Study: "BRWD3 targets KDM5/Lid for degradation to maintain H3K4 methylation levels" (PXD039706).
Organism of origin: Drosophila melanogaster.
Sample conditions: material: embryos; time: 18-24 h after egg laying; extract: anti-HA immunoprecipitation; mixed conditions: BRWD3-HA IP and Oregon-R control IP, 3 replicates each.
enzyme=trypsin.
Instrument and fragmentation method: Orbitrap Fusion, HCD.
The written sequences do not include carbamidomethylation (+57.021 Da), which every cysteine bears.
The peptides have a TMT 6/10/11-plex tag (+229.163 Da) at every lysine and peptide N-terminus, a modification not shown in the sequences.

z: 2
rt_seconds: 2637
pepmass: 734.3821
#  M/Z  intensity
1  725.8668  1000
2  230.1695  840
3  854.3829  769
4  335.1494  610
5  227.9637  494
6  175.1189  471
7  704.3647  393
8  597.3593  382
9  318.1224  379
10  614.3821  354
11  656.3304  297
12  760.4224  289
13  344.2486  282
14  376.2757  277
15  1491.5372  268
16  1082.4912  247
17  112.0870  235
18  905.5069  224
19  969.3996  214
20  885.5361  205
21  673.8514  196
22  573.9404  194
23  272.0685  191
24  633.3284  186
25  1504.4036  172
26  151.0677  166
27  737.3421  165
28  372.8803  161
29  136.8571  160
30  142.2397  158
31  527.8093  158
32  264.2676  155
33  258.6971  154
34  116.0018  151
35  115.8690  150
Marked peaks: 112.0870 is imm(R-NH3); 175.1189 is y1; 230.1695 is whole tag; 318.1224 is y2-NH3; 335.1494 is y2; 597.3593 is b3-NH3; 614.3821 is b3; 725.8668 is precursor-NH3++; 760.4224 is b4-NH3; 854.3829 is y6; 905.5069 is b5; 1082.4912 is y8
Top hit: RLDYQVECR
Posterior probability: 0.99
Modified residues: only the fixed ones
Theoretical neutral mass: 1466.7503 Da
Precursor mass error: -0.4 ppm
Intensity explained: 54%
Bonds covered: 5 of 8
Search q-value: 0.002
Order not shown by the fragments: L2-D3, Y4-Q5, V6-E7